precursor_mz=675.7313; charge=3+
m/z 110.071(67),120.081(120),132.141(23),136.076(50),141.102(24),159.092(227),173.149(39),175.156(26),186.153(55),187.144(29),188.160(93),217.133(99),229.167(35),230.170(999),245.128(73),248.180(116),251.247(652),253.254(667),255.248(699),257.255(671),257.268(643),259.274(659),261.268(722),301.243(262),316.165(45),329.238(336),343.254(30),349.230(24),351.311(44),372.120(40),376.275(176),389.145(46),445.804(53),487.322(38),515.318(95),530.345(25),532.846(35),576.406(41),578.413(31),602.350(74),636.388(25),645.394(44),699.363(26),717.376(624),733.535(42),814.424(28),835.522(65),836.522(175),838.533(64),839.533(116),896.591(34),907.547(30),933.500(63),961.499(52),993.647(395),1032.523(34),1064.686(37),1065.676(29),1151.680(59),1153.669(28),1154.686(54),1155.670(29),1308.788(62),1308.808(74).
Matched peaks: imm. F = 120.08, imm. Y = 136.08, imm. W = 159.09, tag ion = 230.17, a1 = 301.24, internal-PFA = 316.17, b1 = 329.24, y1 = 376.28, internal-WSD = 389.15, a2 = 487.32, b2 = 515.32, y5^2 = 532.85, b3 = 602.35, b4-H2O = 699.36, b4 = 717.38, y2 = 733.54, b5 = 814.42, y3 = 896.59, a6 = 933.50, b6 = 961.50, y4 = 993.65, y5 = 1064.69, y7 = 1308.81
Best candidate: (tmt)-VWSDPFAPYK(tmt)K(tmt)
Match probability: 0.99
Chemical formula: C90[13C]12H152N17[15N]3O22 | Calculated mass: 2024.1704 Da | Matched intensity: 37% | Protein: Small integral membrane protein 20 (MGAL_10B041750, A0A8B6DZZ1) | Location: 58-68 | Organism: Mytilus galloprovincialis | Neutral mass: 2024.172 Da | Residues whose order the peaks leave open: none

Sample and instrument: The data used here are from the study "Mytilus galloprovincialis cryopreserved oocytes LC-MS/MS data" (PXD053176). The sample originates from Mytilus galloprovincialis. Cleavage enzyme: trypsin. The instrument was LTQ Orbitrap Elite.